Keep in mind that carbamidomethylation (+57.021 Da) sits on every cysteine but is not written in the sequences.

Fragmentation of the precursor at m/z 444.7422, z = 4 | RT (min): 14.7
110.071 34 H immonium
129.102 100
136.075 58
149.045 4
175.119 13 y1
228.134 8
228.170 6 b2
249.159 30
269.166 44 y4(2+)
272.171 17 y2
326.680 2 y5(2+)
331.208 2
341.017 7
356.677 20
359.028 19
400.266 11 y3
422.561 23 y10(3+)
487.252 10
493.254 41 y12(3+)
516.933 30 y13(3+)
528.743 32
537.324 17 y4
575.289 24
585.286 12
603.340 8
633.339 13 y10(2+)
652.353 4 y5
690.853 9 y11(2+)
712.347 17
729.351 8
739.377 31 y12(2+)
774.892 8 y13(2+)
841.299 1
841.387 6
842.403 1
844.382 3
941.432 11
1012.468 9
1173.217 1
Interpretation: VKAPDNRETLDHKPR, probability 0.99
Elemental formula: C75H126N26O24; Calculated monoisotopic mass: 1774.9438 Da; Share of listed intensity explained: 44%; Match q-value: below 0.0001; Protein's organism: Homo sapiens; Precursor neutral mass: 1774.940 Da; Residues whose order the peaks leave open: V1-K2, N6-L10

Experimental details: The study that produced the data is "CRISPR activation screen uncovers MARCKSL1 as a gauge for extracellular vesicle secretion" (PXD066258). The specimen is from Homo sapiens. The protease used was trypsin. Fragmentation was carried out by HCD.